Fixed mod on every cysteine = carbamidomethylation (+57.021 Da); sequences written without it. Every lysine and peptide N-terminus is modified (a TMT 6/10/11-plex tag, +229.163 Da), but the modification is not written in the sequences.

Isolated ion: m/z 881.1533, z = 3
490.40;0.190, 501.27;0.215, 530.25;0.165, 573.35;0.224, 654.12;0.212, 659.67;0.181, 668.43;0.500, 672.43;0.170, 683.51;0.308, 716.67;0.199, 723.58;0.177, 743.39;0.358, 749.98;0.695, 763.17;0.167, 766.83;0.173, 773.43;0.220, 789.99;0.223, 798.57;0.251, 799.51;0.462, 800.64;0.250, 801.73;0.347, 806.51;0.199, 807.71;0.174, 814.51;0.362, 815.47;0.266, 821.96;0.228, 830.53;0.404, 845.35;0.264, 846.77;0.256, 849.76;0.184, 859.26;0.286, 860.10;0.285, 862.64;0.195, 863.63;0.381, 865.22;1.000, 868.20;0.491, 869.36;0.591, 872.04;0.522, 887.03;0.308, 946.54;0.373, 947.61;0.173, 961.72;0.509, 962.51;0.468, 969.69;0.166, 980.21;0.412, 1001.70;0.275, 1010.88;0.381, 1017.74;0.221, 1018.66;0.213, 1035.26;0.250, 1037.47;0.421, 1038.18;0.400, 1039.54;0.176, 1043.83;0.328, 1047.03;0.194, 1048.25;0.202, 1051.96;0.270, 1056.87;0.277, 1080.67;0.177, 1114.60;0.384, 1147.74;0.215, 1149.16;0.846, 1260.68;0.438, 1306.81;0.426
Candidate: N(+0.98)LDKEYLPIGGLADFCK
Match confidence: 0.95
Alternatives: none in contention
Intensity explained: 26%
Measured neutral mass: 2640.438 Da
Annotated peaks: 530.25 = b5^2, 573.35 = b3, 654.12 = y10^2, 668.43 = b7^2, 683.51 = y3, 773.43 = b9^2, 798.57 = y4, 830.53 = b11^2, 869.36 = y5, 887.03 = b12^2, 980.21 = b14^2, 1035.26 = y14^2, 1039.54 = y7, 1149.16 = y16^2, 1306.81 = y10

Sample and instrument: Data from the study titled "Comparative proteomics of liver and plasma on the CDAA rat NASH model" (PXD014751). The sample originates from Rattus norvegicus. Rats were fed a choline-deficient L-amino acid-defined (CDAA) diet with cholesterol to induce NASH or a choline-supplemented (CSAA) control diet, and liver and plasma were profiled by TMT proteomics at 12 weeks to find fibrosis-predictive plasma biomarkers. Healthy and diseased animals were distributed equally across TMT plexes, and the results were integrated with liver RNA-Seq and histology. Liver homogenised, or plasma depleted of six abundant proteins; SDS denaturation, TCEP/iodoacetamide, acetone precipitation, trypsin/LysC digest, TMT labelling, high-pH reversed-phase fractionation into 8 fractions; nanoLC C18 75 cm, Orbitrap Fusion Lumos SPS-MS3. The peptides come from proteins digested with trypsin. Instrument: Orbitrap Fusion Lumos (fragmentation by CID). Fragment masses are of low resolution, good to about 0.5 m/z.